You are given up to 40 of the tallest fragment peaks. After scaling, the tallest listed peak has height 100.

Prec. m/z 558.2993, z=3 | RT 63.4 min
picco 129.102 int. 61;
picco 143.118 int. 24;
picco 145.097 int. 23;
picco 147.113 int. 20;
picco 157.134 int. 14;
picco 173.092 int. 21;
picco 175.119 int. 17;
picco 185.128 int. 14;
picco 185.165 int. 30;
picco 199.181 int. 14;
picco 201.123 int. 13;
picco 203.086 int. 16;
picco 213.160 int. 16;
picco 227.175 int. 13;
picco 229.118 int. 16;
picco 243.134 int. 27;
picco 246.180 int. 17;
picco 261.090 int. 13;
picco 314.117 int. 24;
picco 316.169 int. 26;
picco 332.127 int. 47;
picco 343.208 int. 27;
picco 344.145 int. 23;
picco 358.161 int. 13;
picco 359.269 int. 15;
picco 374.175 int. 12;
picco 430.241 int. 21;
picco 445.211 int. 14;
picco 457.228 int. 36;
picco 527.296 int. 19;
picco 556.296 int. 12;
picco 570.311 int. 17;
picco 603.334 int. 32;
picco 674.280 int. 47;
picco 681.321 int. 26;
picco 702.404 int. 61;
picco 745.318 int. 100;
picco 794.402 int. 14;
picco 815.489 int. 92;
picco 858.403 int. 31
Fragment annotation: 129.102 is y1-H2O; 147.113 is y1; 246.180 is y2; 344.145 is internal VED; 358.161 is internal EDL; 359.269 is y3; 457.228 is internal IVED; 603.334 is y5; 674.280 is b6; 681.321 is b7-CH4SO; 702.404 is y6; 745.318 is b7; 794.402 is b8-CH4SO; 815.489 is y7; 858.403 is b8
Peptide matches: {"KPADDM[+15.9949]AIIVEDLVK": "near certain, 99%"}
Molecular formula: C73H125N17O25S
Calculated monoisotopic mass: 1671.8753 Da
Mass error: +0.4 ppm
Explained intensity: 55%
Bonds covered: 8 of 14
Measured neutral mass: 1671.876 Da

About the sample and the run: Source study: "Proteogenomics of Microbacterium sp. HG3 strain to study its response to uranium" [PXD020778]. Source organism: Microbacterium sp. Sample details: strain: HG3. Proteins were cut into peptides with trypsin. Instrument = Q Exactive HF.